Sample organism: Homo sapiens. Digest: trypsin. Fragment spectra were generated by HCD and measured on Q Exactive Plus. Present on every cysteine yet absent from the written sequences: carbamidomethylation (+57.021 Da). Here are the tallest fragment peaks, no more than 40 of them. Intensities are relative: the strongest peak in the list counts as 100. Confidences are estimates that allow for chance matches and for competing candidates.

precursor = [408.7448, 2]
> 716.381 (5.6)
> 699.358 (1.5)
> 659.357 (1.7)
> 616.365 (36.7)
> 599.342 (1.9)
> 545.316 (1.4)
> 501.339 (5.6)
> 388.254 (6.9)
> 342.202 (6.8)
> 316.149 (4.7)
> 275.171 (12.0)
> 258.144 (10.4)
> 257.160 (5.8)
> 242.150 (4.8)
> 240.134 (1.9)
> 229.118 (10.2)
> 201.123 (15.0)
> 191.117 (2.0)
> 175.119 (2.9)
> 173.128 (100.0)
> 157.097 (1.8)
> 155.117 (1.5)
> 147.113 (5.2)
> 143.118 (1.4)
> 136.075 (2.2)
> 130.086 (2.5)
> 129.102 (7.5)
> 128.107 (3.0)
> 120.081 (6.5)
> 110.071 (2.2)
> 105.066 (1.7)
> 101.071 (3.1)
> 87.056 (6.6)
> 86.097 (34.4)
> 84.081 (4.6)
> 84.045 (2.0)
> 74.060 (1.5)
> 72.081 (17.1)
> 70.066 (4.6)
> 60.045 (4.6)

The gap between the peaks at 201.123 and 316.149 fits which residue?
The residue matching the gap of 115.026 is aspartate (D), residue mass 115.027.

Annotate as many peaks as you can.
a2+ at 173.128; y5+ at 616.365; imm. L/I at 86.097; b2+ at 201.123; y2+ at 275.171; y2-NH3+ at 258.144; int. ID at 229.118; y1-H2O+ at 129.102; y3+ at 388.254; int. IDL at 342.202; y2-H2O+ at 257.160; y4+ at 501.339; y1+ at 147.113; int. IQ at 242.150; b3+ at 316.149; imm. K-NH3 at 84.081; a1+ at 60.045; imm. Q at 101.071; y1-NH3+ at 130.086; imm. Q-NH3 at 84.045; y5-NH3+ at 599.342

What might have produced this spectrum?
{"SIDLIQK": "98%"}

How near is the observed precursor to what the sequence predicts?
From the calculated m/z, 408.7449, an error of -0.3 ppm follows.

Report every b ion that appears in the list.
b2 and b3.